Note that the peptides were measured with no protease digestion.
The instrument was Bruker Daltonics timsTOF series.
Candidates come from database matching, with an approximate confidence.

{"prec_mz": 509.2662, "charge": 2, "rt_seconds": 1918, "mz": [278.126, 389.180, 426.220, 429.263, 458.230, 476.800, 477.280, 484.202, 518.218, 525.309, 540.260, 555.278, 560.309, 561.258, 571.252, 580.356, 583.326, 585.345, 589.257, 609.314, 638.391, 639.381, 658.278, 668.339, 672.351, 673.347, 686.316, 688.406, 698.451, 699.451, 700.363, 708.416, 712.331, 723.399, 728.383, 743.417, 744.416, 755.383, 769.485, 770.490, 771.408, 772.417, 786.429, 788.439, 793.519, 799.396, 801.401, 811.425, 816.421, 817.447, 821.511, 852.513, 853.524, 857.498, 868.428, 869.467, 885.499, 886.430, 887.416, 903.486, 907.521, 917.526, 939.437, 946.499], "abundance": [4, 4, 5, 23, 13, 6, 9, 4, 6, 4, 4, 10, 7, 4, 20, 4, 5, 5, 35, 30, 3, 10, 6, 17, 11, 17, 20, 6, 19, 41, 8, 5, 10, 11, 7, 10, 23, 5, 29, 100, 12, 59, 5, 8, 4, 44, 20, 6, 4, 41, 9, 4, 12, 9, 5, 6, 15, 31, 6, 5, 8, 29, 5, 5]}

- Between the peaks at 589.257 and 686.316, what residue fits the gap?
  For a gap of 97.059, the match is proline (P), with residue mass 97.053.

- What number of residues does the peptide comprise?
  9 residues.

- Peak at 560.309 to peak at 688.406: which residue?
  The two peaks differ by 128.097; this matches lysine (K), residue mass 128.095.

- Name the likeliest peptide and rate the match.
  AEEKMPLSL 99%

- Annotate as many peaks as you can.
  int EKM	389.180
y4+	429.263
b4+	458.230
int EEKM	518.218
y5+	560.309
b5-H2O+	571.252
b5+	589.257
b6+	686.316
y6+	688.406
b7+	799.396
y7+	817.447
b8-H2O+	868.428
b8+	886.430
y8+	946.499
Likely also present: VM[Oxidation]APRTVLL (2+, m/z 508.30): b6+ 672.351, y6+ 698.451, y7+ 769.485, b7+ 771.408